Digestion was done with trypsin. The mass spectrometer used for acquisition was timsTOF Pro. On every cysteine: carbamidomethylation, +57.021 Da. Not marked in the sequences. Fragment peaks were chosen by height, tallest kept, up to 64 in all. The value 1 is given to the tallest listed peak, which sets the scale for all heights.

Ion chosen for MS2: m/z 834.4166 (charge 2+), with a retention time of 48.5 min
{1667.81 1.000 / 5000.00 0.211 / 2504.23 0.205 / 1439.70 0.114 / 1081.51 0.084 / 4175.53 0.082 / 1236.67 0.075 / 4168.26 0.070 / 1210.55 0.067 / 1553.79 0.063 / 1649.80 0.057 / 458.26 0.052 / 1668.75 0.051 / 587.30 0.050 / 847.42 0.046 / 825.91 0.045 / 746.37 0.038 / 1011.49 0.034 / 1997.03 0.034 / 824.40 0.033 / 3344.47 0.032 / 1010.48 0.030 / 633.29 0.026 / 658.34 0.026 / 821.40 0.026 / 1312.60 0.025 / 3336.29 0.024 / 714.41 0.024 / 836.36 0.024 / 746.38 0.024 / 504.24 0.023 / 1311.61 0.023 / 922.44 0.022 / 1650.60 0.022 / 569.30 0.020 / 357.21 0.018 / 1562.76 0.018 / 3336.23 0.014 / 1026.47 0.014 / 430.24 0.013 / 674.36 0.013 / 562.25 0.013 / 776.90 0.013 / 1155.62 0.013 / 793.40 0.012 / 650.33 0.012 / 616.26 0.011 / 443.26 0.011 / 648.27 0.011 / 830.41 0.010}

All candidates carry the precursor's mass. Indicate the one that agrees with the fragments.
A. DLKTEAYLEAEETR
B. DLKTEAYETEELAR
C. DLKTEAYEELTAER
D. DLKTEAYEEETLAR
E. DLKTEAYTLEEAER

It is E, DLKTEAYTLEEAER.

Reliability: 99%
Ions assigned: 357.21 is b_3 | 458.26 is b_4 | 504.24 is y_4 | 569.30 is b_5-18 | 587.30 is b_5 | 616.26 is y_5-17 | 633.29 is y_5 | 658.34 is b_6 | 746.37 is y_6 | 776.90 is y_13^2+ | 821.40 is b_7 | 825.91 is precursor-17^2+ | 847.42 is y_7 | 922.44 is b_8 | 1010.48 is y_8 | 1011.49 is y_8 13C | 1081.51 is y_9 | 1210.55 is y_10 | 1311.61 is y_11 | 1312.60 is y_11 13C | 1439.70 is y_12 | 1667.81 is precursor